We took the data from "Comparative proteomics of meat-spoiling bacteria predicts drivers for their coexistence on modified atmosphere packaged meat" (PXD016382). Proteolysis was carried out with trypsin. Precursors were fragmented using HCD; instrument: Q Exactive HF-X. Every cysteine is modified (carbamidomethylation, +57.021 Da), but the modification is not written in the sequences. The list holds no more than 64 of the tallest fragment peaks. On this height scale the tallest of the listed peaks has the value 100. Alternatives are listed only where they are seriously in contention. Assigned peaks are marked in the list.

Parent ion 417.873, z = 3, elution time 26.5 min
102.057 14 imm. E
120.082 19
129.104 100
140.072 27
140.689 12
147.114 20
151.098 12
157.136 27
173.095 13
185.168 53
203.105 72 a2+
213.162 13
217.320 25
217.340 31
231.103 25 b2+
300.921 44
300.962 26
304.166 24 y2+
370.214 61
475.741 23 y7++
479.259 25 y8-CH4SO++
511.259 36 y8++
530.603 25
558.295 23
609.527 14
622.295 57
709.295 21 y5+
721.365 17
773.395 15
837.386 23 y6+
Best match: TEALKEM[Oxidation]EER
Confidence in the match: high
Other contenders: none in contention
Modifications: oxidation on M7; Theoretical neutral mass: 1250.5813 Da; Intensity explained: 29%; Cleavages seen: 5 of 9; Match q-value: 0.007